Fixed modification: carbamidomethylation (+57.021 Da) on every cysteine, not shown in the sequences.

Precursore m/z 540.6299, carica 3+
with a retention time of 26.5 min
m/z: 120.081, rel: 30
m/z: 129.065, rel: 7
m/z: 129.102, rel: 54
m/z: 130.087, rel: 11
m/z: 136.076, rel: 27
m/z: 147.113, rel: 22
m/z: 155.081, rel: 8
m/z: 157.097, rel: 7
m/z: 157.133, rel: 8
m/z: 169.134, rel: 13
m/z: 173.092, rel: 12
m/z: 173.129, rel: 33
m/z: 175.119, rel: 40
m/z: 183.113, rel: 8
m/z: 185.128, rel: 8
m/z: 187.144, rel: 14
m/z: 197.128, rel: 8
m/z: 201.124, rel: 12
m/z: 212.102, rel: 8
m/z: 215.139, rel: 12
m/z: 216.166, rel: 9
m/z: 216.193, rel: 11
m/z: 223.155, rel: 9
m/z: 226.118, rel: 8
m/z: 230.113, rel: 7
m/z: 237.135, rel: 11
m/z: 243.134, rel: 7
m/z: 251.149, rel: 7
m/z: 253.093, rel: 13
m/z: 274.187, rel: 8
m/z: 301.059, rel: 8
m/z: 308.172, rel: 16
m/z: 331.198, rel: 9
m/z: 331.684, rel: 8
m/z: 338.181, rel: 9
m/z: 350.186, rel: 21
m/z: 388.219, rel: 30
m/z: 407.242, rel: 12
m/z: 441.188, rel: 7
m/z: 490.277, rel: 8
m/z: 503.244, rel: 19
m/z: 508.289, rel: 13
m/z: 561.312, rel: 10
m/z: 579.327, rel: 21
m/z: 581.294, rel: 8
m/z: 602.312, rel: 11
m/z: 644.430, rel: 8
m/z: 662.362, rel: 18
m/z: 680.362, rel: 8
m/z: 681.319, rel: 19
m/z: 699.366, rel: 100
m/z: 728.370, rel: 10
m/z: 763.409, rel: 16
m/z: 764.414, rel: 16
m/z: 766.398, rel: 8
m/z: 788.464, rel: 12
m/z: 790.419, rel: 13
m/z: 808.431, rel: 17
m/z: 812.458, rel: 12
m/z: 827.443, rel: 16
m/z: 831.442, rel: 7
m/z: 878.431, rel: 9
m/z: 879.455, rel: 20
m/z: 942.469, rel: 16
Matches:
#1 VHAVTATQLPVDGPSK - 0.99
Mods: none
Molecular formula: C71H118N20O23
Monoisotopic mass: 1618.8679 Da
Matched intensity: 57%
Bonds covered: 12 of 15
Protein: Glyceraldehyde-3-phosphate dehydrogenase (QR46_3453, A0A132NR14)
Residues: 178-193
Organism: Giardia duodenalis
Neutral mass: 1618.868 Da
Annotated peaks:
129.102  y1-H2O
130.087  y1-NH3
147.113  y1
155.081  internal GP
157.097  y3-H2O^2+
169.134  internal PV-CO
173.092  internal TA
173.129  internal VT-CO
183.113  internal VT-H2O
197.128  internal PV
201.124  internal VT
212.102  internal TQ-H2O
230.113  internal TQ
237.135  b2
308.172  b3
331.198  y3
331.684  b7-H2O^2+
350.186  y7^2+
388.219  y4
407.242  b4
490.277  b5-H2O
503.244  y5
508.289  b5
561.312  b6-H2O
579.327  b6
602.312  y6
662.362  b7-H2O
699.366  y7
790.419  b8-H2O
808.431  b8
812.458  y8

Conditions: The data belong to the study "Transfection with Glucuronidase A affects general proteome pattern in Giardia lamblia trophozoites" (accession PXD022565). The sample analysed here came from Giardia duodenalis assemblage B. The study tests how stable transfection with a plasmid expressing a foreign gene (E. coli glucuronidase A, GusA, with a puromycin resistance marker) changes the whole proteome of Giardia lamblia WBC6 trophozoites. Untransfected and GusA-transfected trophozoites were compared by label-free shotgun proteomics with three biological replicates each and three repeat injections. Experimental condition: strain: WBC6; material: trophozoites; genotype: wild type (untransfected); medium: modified TYI-S-33. Protein cleavage by trypsin. Spectra were acquired by HCD fragmentation; the instrument was Q Exactive HF.